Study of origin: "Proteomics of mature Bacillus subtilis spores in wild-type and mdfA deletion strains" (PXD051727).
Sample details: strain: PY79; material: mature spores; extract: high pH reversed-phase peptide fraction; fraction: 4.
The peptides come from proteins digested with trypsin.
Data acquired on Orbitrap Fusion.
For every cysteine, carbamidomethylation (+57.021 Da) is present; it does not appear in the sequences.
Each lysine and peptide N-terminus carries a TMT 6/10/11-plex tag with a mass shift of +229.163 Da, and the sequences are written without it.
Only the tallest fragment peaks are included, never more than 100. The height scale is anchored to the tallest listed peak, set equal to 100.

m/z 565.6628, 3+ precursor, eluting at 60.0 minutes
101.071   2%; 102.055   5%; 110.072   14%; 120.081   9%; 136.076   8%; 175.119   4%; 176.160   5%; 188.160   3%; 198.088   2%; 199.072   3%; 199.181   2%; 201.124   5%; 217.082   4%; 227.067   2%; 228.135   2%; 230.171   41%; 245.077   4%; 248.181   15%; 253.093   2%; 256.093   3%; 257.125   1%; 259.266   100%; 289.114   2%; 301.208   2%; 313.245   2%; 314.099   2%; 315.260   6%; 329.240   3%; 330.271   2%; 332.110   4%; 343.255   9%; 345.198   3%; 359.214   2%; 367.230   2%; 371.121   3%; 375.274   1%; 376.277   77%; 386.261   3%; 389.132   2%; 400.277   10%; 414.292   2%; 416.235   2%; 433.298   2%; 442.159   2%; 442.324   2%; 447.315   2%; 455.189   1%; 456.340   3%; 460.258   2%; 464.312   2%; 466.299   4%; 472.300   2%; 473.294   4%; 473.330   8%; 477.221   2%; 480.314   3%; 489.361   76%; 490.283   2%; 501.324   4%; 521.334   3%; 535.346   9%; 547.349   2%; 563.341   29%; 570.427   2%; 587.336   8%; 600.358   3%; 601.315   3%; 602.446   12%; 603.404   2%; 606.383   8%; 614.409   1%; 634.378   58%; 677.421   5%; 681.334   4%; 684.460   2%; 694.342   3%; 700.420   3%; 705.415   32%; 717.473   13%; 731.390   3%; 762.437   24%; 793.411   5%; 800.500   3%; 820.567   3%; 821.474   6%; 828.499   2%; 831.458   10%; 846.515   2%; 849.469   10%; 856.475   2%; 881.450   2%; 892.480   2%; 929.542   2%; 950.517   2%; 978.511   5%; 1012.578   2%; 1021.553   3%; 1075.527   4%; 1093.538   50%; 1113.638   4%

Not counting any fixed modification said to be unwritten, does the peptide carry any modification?
The answer is no.

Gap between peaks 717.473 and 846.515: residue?
Observed 129.042, residue mass 129.043, matched to glutamate (E).

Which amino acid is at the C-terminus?
The residue is lysine (K).

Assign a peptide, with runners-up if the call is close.
IGYAAGSEDIIK
Estimated probability: 99%

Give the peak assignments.
376.277 y1, 489.361 y2, 602.446 y3, 717.473 y4, 846.515 y5, 343.255 b1, 400.277 b2, 563.341 b3, 634.378 b4, 705.415 b5, 762.437 b6, 849.469 b7, 978.511 b8, 1093.538 b9, 828.499 y5-H2O, 831.458 b7-H2O, 1075.527 b9-H2O, 315.260 a1, 535.346 a3, 606.383 a4, 677.421 a5, 821.474 a7, 950.517 a8, 199.072 int SE-H2O, 217.082 int SE, 227.067 int ED-H2O, 245.077 int ED, 314.099 int SED-H2O, 332.110 int SED, 389.132 int GSED, 102.055 imm(E), 136.076 imm(Y), 230.171 whole tag

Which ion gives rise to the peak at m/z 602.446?
m/z 602.446 is identified as y3, representing the last 3 residues (IIK), charge 1+.

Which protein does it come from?
Aspartate aminotransferase (aspB, P53001), residues 246 to 257.

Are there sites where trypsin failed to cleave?
It has none.

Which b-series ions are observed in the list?
b1, b2, b3, b4, b5, b6, b7, b8 and b9.